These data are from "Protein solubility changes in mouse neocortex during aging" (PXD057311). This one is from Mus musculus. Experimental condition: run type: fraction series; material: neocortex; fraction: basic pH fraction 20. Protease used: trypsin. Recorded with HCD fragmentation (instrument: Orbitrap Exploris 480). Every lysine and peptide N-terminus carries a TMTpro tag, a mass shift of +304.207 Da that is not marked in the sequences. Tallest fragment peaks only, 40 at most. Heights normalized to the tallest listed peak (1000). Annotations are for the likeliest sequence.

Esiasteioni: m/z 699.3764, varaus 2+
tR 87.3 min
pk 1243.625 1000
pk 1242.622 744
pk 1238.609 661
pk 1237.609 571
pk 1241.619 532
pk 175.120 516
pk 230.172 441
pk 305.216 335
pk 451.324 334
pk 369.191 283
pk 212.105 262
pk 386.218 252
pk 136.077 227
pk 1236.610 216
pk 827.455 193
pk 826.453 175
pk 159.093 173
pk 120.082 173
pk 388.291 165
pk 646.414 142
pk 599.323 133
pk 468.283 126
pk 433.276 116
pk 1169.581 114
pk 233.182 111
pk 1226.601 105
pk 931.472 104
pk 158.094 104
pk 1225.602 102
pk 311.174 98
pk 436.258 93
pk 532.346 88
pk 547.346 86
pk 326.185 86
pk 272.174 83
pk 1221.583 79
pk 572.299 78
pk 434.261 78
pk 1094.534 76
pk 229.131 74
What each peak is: 175.120 (y(1)), 386.218 (y(4)), 572.299 (y(5)), 468.283 (b(1)), 599.323 (b(2)), 826.453 (b(4)), 158.094 (y(1)-NH3), 369.191 (y(4)-NH3), 212.105 (PGG internal), 136.077 (immonium Y), 159.093 (immonium W), 305.216 (intact tag)
Ranking:
  YMVQWPGGR - 99%
Mods: only the fixed ones
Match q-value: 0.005
Neutral mass: 1396.738 Da
Stretches of unproven order: V3-Q4, P6-G8